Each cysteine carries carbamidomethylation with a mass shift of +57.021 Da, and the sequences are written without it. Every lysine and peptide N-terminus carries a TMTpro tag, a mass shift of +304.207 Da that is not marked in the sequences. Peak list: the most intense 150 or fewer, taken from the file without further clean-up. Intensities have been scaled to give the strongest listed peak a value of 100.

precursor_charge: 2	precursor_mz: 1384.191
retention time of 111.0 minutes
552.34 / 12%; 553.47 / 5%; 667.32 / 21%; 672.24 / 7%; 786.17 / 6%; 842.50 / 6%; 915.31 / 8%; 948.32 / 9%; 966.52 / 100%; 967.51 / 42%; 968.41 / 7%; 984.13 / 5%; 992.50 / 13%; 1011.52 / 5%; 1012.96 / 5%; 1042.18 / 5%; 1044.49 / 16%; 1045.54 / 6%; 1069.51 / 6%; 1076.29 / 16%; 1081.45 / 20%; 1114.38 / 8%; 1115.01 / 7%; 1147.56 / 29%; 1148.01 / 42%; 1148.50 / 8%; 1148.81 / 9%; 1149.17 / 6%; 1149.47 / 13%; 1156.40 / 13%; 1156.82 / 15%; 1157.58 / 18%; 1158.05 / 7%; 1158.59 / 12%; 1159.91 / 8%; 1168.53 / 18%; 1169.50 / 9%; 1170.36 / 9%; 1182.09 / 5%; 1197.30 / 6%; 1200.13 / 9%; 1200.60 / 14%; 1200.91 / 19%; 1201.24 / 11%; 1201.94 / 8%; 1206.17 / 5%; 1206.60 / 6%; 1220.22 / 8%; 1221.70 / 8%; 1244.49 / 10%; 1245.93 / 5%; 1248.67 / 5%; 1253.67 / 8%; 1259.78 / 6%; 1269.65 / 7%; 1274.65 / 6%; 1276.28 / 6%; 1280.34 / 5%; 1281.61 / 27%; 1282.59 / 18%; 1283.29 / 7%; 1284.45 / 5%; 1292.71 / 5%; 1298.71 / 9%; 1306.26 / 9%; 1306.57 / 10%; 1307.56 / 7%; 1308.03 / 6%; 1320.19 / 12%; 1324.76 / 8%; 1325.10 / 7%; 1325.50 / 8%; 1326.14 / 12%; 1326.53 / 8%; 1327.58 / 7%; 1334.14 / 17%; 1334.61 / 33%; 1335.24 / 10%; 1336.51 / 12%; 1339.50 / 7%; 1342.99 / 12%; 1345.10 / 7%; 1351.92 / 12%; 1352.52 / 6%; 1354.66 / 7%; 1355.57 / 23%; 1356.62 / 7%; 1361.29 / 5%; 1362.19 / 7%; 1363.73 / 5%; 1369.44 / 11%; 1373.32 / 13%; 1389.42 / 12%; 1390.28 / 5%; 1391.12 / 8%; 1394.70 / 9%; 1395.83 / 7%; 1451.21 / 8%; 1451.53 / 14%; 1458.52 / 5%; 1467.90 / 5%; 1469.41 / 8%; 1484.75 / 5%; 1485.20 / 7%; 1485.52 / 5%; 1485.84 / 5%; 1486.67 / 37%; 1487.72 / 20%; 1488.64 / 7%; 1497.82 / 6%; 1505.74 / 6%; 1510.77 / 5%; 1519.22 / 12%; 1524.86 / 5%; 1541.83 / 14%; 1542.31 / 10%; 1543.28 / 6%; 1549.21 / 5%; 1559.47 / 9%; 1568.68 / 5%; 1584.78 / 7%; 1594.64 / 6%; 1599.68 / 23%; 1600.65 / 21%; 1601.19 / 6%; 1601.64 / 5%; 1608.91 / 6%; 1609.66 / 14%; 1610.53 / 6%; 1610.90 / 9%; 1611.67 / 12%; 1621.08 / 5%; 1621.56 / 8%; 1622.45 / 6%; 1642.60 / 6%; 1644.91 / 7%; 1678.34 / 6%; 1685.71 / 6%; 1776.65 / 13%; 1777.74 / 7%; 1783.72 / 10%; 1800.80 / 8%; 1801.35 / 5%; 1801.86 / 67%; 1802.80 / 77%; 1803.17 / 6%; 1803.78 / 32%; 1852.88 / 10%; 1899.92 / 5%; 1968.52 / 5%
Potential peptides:
- GYFNEELSEILSDPSDDTK [near certain]
Modifications: only the fixed ones
Monoisotopic mass: 2766.3733 Da
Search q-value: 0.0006
Measured neutral mass: 2766.367 Da
Matched peaks: y2 (552.34), y3 (667.32), y6 (966.52), y7 (1081.45), y8 (1168.53), y9 (1281.61), y10 (1394.70), y14 (1852.88), b3 (672.24), b6 (1044.49), b7 (1157.58), b8 (1244.49), b10 (1486.67), b11 (1599.68), b13 (1801.86), y11-H2O (1505.74), b9-H2O (1355.57), y2+i (553.47), y6+i (967.51), b6+i (1045.54), y8+i (1169.50), y9+i (1282.59), y10+i (1395.83), b10+i (1487.72), b11+i (1600.65), b13+i (1802.80)

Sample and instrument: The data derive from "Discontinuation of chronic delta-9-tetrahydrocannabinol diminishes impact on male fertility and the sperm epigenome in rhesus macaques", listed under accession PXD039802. This one is from Macaca mulatta. The sample: run type: fraction series; material: seminal fluid; mixed conditions: pre-THC, moderate THC, heavy THC and post-discontinuation samples plus pooled reference. The proteins underwent trypsin digestion. The instrument in this experiment was Orbitrap Fusion. MS2 resolution: low (0.5 m/z tolerance).